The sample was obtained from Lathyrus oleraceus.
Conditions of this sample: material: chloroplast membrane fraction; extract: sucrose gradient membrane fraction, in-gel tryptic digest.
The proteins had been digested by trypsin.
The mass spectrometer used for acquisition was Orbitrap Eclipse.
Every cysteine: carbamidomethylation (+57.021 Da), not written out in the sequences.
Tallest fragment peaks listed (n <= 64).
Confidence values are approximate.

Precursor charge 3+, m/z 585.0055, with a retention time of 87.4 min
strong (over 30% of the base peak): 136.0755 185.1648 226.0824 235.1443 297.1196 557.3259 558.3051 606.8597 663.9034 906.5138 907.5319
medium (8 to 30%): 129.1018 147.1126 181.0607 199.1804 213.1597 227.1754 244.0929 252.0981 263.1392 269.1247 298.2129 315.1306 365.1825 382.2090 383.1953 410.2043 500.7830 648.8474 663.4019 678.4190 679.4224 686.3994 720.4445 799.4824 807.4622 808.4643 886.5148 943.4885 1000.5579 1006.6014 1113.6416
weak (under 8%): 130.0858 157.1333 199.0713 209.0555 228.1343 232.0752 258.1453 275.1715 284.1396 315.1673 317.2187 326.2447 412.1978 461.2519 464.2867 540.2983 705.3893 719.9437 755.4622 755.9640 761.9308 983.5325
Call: ENALLVLNSLKPWQK [near certain]
Formula: C81H133N21O22; Theoretical neutral mass: 1751.9934 Da; Mass error: +0.7 ppm; Matched intensity: 46%; Stretches of unproven order: E1-N2
Peak assignments:
129.1018  y1-H2O
130.0858  y1-NH3
147.1126  y1
226.0824  b2-H2O
244.0929  b2
258.1453  y2-NH3
275.1715  y2
297.1196  b3-H2O
298.2129  internal ALL
315.1306  b3
315.1673  internal LNS
326.2447  internal LLV
410.2043  b4-H2O
412.1978  internal PWQ
461.2519  y3
500.7830  y8 2+
557.3259  y9 2+
558.3051  y4
606.8597  y10 2+
663.4019  y11 2+
663.9034  y11 2+ M+1
686.3994  y5
719.9437  y12 2+
720.4445  y12 2+ M+1
755.4622  y13 2+
755.9640  y13 2+ M+1
799.4824  y6
886.5148  y7
983.5325  y8-NH3
1000.5579  y8
1113.6416  y9
Another precursor seems to contribute: YVVETLFGLK, 2+, precursor 584.83. Ions: b2 263.1392, y3 317.2187, y4 464.2867, y6 678.4190, y7 807.4622